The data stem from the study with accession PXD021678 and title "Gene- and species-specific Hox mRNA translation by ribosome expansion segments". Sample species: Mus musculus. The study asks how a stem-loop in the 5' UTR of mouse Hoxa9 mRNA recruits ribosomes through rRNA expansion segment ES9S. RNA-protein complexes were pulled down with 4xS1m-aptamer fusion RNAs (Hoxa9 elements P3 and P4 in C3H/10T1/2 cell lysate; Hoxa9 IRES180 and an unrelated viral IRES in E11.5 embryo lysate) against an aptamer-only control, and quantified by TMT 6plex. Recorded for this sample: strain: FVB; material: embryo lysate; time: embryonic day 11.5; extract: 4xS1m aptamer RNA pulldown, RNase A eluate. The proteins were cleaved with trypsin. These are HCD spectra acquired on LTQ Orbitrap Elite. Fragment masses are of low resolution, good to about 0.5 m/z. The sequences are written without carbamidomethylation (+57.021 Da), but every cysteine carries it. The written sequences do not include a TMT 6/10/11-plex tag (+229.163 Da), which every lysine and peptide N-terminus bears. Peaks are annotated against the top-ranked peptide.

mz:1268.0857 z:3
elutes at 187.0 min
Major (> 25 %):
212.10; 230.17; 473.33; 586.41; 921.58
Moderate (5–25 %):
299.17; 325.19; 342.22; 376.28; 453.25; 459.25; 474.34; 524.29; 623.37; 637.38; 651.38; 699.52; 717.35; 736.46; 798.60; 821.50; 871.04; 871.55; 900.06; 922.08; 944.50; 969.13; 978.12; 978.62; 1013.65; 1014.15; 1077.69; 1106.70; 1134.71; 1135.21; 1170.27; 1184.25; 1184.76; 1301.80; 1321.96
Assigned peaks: 230.17 -> b2(2+), 376.28 -> y1, 459.25 -> b2, 473.33 -> y2, 474.34 -> y2 isotope, 586.41 -> y3, 651.38 -> b7(2+), 699.52 -> y4, 717.35 -> b4, 798.60 -> y5, 821.50 -> b11(2+), 871.04 -> b12(2+), 921.58 -> b13(2+), 944.50 -> b6, 978.12 -> b14(2+), 1013.65 -> b15(2+), 1077.69 -> b16(2+), 1134.71 -> b18(2+), 1184.25 -> b19(2+), 1301.80 -> b7, 1321.96 -> y10
Best candidate: NDEELNKLLGGVTIAQGGVLPNIQAVLLPK via the M+1 peak - 0.80